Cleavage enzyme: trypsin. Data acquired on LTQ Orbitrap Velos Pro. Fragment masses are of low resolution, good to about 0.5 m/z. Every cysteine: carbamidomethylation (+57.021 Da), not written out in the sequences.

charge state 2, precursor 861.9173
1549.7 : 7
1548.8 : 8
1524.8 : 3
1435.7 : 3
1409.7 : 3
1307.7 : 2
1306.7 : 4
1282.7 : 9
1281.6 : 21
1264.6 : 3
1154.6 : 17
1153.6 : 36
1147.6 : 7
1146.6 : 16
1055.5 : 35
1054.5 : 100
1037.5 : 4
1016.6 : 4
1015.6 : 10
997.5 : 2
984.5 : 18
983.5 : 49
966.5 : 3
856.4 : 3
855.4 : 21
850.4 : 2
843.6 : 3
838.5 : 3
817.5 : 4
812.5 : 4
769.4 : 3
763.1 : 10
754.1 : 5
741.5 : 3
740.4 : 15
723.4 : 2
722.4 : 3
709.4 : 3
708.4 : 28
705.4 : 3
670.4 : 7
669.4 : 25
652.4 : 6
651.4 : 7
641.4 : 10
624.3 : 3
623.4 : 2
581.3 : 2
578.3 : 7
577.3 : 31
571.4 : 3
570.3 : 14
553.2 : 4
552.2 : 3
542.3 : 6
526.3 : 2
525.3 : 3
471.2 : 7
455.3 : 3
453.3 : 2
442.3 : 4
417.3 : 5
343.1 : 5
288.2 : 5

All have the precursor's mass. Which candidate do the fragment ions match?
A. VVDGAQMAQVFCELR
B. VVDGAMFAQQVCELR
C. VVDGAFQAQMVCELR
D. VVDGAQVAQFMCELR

D = VVDGAQVAQFMCELR. A count of matched b and y ions gives 17 for A, 15 for B, 15 for C and 24 for D.

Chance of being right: 99%
Marked peaks: 288.2 (y(2)), 417.3 (y(3)), 577.3 (y(4)), 708.4 (y(5)), 855.4 (y(6)), 983.5 (y(7)), 1054.5 (y(8)), 1153.6 (y(9)), 1281.6 (y(10)), 1409.7 (y(12)), 705.4 (y(12)++), 1524.8 (y(13)), 763.1 (y(13)++), 812.5 (y(14)++), 442.3 (b(5)), 570.3 (b(6)), 669.4 (b(7)), 740.4 (b(8)), 1015.6 (b(10)), 1146.6 (b(11)), 1306.7 (b(12)), 1435.7 (b(13)), 1548.8 (b(14)), 966.5 (y(7)-NH3), 1037.5 (y(8)-NH3), 1264.6 (y(10)-NH3), 552.2 (b(6)-H2O), 553.2 (b(6)-NH3), 651.4 (b(7)-H2O), 722.4 (b(8)-H2O), 850.4 (b(9)-H2O), 997.5 (b(10)-H2O), 542.3 (a(6)), 641.4 (y(10)++ or a(7)), 571.4 (b(6) isotope), 578.3 (y(4) isotope), 670.4 (b(7) isotope), 709.4 (y(5) isotope), 741.5 (b(8) isotope), 856.4 (y(6) isotope), 984.5 (y(7) isotope), 1016.6 (b(10) isotope), 1055.5 (y(8) isotope), 1147.6 (b(11) isotope), 1154.6 (y(9) isotope), 1282.7 (y(10) isotope), 1307.7 (b(12) isotope), 1549.7 (b(14) isotope)